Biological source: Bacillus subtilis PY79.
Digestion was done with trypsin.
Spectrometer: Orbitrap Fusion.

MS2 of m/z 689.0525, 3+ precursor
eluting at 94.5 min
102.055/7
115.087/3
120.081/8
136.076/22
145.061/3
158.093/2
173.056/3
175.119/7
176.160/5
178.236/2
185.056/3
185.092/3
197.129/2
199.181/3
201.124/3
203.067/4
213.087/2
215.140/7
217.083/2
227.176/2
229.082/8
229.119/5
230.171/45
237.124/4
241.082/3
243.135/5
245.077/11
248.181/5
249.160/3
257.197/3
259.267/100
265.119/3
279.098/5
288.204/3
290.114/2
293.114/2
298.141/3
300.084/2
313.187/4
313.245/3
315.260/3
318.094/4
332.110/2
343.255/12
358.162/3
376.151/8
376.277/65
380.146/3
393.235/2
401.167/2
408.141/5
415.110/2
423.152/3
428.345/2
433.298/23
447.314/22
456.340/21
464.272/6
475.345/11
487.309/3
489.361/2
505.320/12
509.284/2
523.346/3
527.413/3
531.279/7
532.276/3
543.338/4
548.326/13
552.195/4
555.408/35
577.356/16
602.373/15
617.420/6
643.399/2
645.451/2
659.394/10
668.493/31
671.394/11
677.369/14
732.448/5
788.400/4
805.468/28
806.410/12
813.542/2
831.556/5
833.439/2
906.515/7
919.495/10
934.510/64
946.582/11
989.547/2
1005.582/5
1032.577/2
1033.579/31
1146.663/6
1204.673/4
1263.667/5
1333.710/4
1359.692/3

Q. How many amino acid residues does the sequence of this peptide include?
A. Peptide length = 14 residues.

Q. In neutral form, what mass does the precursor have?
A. Mass (neutral) 2064.136 Da, computed as (m/z − 1.00728) × 3.

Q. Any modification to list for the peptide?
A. Yes. On the peptide: a TMT 6/10/11-plex tag on the N-terminus and a TMT 6/10/11-plex tag on K14.

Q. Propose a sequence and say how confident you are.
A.
- [TMT6plex]-YALIDEVILEEDGK[TMT6plex] (99%)

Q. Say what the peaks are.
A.
m/z 102.06: immonium E
m/z 136.08: immonium Y
m/z 230.17: intact tag
m/z 358.16: int(IDE)
m/z 376.28: y1
m/z 393.24: b1
m/z 433.30: y2
m/z 464.27: b2
m/z 548.33: y3
m/z 577.36: b3
m/z 677.37: y4
m/z 788.40: y5-H2O
m/z 805.47: b5
m/z 806.41: y5
m/z 906.52: a6
m/z 919.50: y6
m/z 934.51: b6
m/z 1005.58: a7
m/z 1032.58: y7
m/z 1033.58: b7
m/z 1146.66: b8

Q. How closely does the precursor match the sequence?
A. Taking 689.0538 as the calculated m/z, the error equals -1.9 ppm.

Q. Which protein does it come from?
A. tRNA (adenine(22)-N(1))-methyltransferase (trmK, P54471), residues 138 to 151; number of other genes with the same peptide: 1.

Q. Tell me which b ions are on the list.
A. b1, b2, b3, b5, b6, b7 and b8.